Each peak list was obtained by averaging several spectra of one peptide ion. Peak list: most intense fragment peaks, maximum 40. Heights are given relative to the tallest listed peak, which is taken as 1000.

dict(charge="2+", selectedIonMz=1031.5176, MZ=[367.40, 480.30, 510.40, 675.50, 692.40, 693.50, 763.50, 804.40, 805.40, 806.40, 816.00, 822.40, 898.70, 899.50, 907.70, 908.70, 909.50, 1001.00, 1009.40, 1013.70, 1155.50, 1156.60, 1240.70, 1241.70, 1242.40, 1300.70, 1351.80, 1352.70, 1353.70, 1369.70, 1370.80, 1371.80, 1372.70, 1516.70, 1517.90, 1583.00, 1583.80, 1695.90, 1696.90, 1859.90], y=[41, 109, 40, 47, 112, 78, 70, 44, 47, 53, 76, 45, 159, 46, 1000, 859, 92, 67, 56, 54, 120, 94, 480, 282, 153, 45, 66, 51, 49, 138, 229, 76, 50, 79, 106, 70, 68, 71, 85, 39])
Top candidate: TFPSLFEPVHGSAPDIYGK [fairly high]
Molecular formula: C97H140N22O28 | Calculated mass: 2061.0207 Da | Protein match: D-malate dehydrogenase [decarboxylating] (dmlA, P76251) | Residues: 274-292 | Organism: Escherichia coli | Residues whose order the peaks leave open: T1-L5, P8-H10, G11-S12, P14-D15, Y17-K19
Fragment assignments: 367.40 is y3, 480.30 is y4, 692.40 is y6, 763.50 is y7, 804.40 is b7-H2O, 805.40 is b7-NH3, 806.40 is y15-H2O 2+, 822.40 is b7, 898.70 is y17-H2O 2+, 907.70 is y9 or y17 2+, 1155.50 is b10, 1156.60 is b10 isotope, 1240.70 is y12, 1241.70 is y12 isotope, 1351.80 is y13-H2O, 1369.70 is y13, 1370.80 is b13, 1371.80 is b13 isotope, 1516.70 is y14, 1583.00 is b15, 1583.80 is b15 isotope, 1695.90 is b16, 1696.90 is b16 isotope

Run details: Source species: Escherichia coli. Precursor fragmentation: CID. Fragments were measured at unit resolution, so match them within 0.5 m/z.